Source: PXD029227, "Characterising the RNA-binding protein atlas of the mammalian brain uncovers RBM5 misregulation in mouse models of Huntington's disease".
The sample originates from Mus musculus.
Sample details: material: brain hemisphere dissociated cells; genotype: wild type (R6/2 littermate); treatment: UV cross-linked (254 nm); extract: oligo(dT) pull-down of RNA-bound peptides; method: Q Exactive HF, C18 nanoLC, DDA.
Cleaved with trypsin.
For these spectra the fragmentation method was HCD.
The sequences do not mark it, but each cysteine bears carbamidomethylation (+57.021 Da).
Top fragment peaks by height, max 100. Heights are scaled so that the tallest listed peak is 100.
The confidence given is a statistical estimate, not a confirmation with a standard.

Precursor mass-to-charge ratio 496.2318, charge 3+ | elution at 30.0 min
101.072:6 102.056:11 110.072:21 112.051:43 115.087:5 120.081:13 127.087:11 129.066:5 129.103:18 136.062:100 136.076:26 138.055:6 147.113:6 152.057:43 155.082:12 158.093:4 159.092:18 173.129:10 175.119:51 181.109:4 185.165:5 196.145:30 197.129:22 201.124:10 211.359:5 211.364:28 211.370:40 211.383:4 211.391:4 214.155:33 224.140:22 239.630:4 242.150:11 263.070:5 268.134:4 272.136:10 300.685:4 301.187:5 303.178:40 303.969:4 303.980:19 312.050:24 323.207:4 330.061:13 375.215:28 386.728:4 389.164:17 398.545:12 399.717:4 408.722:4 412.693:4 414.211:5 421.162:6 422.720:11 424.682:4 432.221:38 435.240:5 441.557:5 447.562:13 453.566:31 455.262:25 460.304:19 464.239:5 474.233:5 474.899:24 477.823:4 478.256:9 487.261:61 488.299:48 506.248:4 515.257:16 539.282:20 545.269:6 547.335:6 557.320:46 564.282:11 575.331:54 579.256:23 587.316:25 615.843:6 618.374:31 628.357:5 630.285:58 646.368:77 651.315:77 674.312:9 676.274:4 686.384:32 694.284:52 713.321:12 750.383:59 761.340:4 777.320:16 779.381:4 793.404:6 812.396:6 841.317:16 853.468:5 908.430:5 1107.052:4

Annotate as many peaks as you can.
101.072 immonium Q, 102.056 immonium E, 120.081 immonium F, 158.093 y(1)-NH3, 175.119 y(1), 303.178 y(2), 375.215 b(3), 389.164 y(6)-CH4SO²⁺, 414.211 y(3)-H2O, 421.162 y(6)²⁺, 432.221 y(3), 460.304 a(4), 474.899 precursor-CH4SO³⁺, 488.299 b(4), 515.257 y(4)-CH4SO, 547.335 a(5), 557.320 b(5)-H2O, 575.331 b(5), 579.256 y(4), 618.374 a(6), 628.357 b(6)-H2O, 630.285 y(5)-CH4SO, 646.368 b(6), 676.274 y(5)-H2O, 694.284 y(5), 777.320 y(6)-CH4SO, 793.404 b(7), 841.317 y(6), 908.430 b(8)

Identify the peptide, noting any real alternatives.
RFALSAM[Oxidation]DM[Oxidation]EQR
Certainty: very strong

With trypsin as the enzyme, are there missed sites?
Total missed: 1 (after R1).

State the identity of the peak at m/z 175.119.
That's y(1) at m/z 175.119, in other words the last residue (R), charge 1+.